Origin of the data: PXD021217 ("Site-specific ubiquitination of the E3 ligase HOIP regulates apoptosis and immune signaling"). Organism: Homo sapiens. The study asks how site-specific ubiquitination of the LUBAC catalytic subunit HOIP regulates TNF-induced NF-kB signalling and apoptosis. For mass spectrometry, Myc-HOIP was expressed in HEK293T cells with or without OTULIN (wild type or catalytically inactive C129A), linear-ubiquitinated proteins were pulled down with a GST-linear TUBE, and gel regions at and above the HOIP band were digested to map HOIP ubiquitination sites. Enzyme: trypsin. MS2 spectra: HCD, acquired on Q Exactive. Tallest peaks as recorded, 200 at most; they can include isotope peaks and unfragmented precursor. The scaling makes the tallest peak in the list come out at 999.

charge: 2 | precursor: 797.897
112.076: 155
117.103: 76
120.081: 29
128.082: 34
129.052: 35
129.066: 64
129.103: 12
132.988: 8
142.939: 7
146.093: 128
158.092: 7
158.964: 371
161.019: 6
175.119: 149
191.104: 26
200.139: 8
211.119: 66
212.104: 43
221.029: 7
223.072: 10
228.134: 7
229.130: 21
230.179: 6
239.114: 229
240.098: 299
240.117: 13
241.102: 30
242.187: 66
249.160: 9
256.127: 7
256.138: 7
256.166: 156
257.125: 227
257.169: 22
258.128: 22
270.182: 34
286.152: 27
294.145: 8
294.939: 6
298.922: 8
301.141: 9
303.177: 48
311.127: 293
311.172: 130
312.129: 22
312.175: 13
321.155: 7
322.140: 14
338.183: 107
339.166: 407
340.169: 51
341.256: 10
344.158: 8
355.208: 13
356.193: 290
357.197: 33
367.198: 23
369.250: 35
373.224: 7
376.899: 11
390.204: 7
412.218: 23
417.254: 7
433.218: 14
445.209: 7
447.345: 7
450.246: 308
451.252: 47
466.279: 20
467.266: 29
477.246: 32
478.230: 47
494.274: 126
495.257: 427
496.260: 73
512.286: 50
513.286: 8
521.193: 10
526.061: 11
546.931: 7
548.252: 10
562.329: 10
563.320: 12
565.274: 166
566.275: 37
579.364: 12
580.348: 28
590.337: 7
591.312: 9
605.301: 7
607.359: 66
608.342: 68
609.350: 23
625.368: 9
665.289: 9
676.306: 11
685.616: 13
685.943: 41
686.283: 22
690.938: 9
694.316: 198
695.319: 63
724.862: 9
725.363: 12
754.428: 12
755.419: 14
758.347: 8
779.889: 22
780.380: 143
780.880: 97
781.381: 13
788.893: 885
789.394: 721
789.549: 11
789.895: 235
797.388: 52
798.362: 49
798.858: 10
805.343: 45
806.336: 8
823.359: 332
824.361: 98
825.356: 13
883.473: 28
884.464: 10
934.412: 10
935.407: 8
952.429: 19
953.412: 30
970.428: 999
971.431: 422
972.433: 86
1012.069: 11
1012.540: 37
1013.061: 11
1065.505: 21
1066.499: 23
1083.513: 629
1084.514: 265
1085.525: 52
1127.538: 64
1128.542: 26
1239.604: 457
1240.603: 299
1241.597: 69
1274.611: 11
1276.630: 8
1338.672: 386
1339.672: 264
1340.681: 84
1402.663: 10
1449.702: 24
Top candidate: QQVK[Formyl]IFEEDFQR
Match probability: 90%
Could also be: none
Mods: formylation on K4 | Theoretical neutral mass: 1593.7787 Da | Explained intensity: 80% | Backbone bonds with an ion: 10 of 11 | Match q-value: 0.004 | Species: Homo sapiens | Neutral mass: 1593.779 Da | Order not shown by the fragments: none
Labelled peaks:
120.081,imm(F)
158.092,y1-NH3
175.119,y1
200.139,int(QV-CO)
228.134,int(QV)
229.130,a2
239.114,b2-H2O
240.098,b2-NH3
240.117,b2-H2O iso1
241.102,b2-NH3 iso1
242.187,int(K[Formyl]I-CO)
256.166,int(VK[Formyl])
257.125,b2
257.169,int(VK[Formyl]) iso1
258.128,b2 iso1
270.182,int(K[Formyl]I)
286.152,y2-NH3
303.177,y2
338.183,b3-H2O
339.166,b3-NH3
340.169,b3-NH3 iso1
356.193,b3
357.197,b3 iso1
369.250,int(VK[Formyl]I)
390.204,int(IFE)
433.218,y3-NH3
450.246,y3
451.252,y3 iso1
494.274,b4-H2O
495.257,b4-NH3
496.260,b4-NH3 iso1
512.286,b4
513.286,b4 iso1
548.252,y4-NH3
565.274,y4
566.275,y4 iso1
607.359,b5-H2O
608.342,b5-NH3
609.350,b5-NH3 iso1
625.368,b5
676.306,y5-H2O
694.316,y5
695.319,y5 iso1
724.862,y11-H2O²⁺
725.363,y11-H2O²⁺ iso1
754.428,b6-H2O
788.893,precursor-H2O²⁺
789.394,precursor-H2O²⁺ iso1
789.895,precursor-H2O²⁺ iso2
805.343,y6-H2O
806.336,y6-NH3
823.359,y6
824.361,y6 iso1
883.473,b7-H2O
970.428,y7
971.431,y7 iso1
972.433,y7 iso2
1065.505,y8-H2O
1083.513,y8
1084.514,y8 iso1
1085.525,y8 iso2
1127.538,b9-H2O
1128.542,b9-H2O iso1
1239.604,y9
1240.603,y9 iso1
1241.597,y9 iso2
1274.611,b10-H2O
1338.672,y10
1339.672,y10 iso1
1340.681,y10 iso2
1402.663,b11-H2O
1449.702,y11-NH3